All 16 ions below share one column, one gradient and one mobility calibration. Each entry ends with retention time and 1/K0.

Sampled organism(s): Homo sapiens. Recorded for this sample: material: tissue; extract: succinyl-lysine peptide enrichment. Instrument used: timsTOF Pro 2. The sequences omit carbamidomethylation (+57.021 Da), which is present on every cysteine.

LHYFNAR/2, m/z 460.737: 11.3 min, 1/K0 0.838
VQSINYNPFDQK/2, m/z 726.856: 31.9 min, 1/K0 1.002
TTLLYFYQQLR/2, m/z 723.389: 49.5 min, 1/K0 1.002
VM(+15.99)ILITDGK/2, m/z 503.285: 25.5 min, 1/K0 0.841
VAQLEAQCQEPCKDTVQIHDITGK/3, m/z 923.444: 23.8 min, 1/K0 1.057
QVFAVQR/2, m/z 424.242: 14.7 min, 1/K0 0.775
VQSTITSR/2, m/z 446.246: 6.2 min, 1/K0 0.793
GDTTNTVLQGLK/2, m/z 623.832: 25.8 min, 1/K0 0.950
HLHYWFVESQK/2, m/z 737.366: 25.1 min, 1/K0 1.011
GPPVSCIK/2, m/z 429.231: 10.9 min, 1/K0 0.765
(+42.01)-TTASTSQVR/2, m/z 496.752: 8.2 min, 1/K0 0.854
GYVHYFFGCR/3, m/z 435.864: 28.7 min, 1/K0 0.753
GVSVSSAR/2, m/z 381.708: 6.1 min, 1/K0 0.757
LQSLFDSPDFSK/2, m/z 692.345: 38.9 min, 1/K0 0.976
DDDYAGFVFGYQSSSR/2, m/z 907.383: 44.0 min, 1/K0 1.106
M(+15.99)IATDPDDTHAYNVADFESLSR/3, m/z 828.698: 36.7 min, 1/K0 0.947